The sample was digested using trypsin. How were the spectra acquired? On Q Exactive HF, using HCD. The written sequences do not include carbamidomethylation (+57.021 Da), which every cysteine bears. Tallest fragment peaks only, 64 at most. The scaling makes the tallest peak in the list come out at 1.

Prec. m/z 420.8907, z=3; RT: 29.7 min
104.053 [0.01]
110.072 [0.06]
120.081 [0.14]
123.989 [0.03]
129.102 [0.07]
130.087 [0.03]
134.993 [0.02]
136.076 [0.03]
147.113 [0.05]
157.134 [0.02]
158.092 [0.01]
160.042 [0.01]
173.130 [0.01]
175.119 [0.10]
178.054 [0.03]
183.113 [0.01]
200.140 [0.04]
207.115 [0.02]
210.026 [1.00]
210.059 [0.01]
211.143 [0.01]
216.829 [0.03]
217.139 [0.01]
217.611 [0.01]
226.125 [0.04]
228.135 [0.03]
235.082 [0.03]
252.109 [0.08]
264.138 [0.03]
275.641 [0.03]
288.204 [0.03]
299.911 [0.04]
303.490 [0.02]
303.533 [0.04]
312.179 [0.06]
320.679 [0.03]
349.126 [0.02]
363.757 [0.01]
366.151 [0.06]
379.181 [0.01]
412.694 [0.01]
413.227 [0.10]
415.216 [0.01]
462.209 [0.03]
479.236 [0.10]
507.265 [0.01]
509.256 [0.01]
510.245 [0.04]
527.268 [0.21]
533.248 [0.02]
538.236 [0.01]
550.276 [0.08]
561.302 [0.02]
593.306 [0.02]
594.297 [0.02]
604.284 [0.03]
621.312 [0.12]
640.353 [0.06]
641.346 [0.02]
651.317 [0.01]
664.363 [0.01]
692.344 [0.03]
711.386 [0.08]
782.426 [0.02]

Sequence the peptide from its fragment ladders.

Since the precursor at m/z 420.8907 has charge 3+, its neutral mass is 1259.650 Da.

The y ions, taken from the C-terminus, build up from water plus a proton (19.018):
y1 175.119: +156.101 = R
y2 312.179: +137.060 = H
y3 413.227: +101.048 = T
y4 527.268: +114.041 = N
y5 640.353: +113.085 = L/I
y6 711.386: +71.033 = A
y7 782.426: +71.040 = A
End of the y ladder to MH+: 478.23 = a stretch of undetermined residues

b ions read from the N-terminal end; the starting point is a proton (1.007):
b2 252.109: +251.102 = maybe H + N; order not shown
b3 366.151: +114.042 = N
b4 479.236: +113.085 = L/I
b5 550.276: +71.040 = A
b6 621.312: +71.036 = A

So far the sequence reads {251.102}NLAALNTHR, with masses in place of the unread parts. I and L are not distinguished.

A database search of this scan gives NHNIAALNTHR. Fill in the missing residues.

251.102 = NH (calculated 251.102)
Calculated mass 1259.648 Da; observed 1259.650 Da.

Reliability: 0.99
Fragment assignments: y1 (175.12); y2 (312.18); y3 (413.23); y3(2+) (207.12); y4 (527.27); y4(2+) (264.14); y5 (640.35); y5(2+) (320.68); y6 (711.39); y7 (782.43); b2 (252.11); b3 (366.15); b4 (479.24); b5 (550.28); b5(2+) (275.64); b6 (621.31); y1-NH3 (158.09); y4-H2O (509.26); y4-NH3 (510.25); b2-NH3 (235.08); b3-NH3 (349.13); b4-NH3 (462.21); b5-NH3 (533.25); b6-NH3 (604.28); prec-NH3(3+) (415.22); NI-CO internal (200.14); NI internal (228.14); immonium H (110.07)